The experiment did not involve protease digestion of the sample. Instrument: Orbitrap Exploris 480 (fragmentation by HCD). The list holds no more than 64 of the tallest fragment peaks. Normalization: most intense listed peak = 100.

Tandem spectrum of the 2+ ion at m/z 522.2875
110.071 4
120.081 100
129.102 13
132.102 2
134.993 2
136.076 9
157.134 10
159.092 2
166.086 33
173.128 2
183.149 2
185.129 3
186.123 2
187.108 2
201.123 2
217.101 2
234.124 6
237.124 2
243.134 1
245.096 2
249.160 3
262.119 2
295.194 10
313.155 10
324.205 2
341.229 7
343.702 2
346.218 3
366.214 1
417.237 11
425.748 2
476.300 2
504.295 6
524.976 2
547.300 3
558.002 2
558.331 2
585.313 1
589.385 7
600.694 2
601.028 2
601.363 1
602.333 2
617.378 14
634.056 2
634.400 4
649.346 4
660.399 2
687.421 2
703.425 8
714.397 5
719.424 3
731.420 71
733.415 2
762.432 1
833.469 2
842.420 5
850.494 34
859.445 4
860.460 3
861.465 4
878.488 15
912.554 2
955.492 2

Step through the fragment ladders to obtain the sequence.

Precursor (2+) at m/z 522.2875: neutral mass 1042.560 Da.

y series, read from the C-terminus, starting from water plus a proton (19.018):
y1 166.086: +147.068 = F
y2 313.155: +147.069 = F
y ion 859.445: +546.290 = residues not identified by this step
Taking the last y ion from MH+ leaves 184.12 = possibly A + L/I (order not shown)

The b ladder begins at 1.007 (a proton) and is read from the N-terminus:
b2 185.129: +184.122 = possibly A + L/I (order not shown)
b3 341.229: +156.100 = R
b4 504.295: +163.066 = Y
b5 617.378: +113.083 = L/I
b6 731.420: +114.042 = N
b7 878.488: +147.068 = F
Delta (MH+ - H2O - last b): 147.07 = F

Reading, N- to C-terminus: [184.122 Da]RYLNFF (unresolved stretches are given as masses). L is written for L/I.

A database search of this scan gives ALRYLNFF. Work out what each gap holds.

AL accounts for the 184.122 gap (calc. 184.121).
Total: 1042.560 Da calculated, 1042.560 Da from the precursor.

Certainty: 0.99
Fragment ions: 120.081 = imm F; 136.076 = imm Y; 157.134 = a2; 166.086 = y1; 185.129 = b2; 234.124 = int NF-CO; 262.119 = int NF; 313.155 = y2; 324.205 = b3-NH3; 341.229 = b3; 366.214 = b6++; 476.300 = a4; 504.295 = b4; 547.300 = int RYLN; 589.385 = a5; 617.378 = b5; 703.425 = a6; 714.397 = b6-NH3; 731.420 = b6; 842.420 = y6-NH3; 850.494 = a7; 859.445 = y6; 861.465 = b7-NH3; 878.488 = b7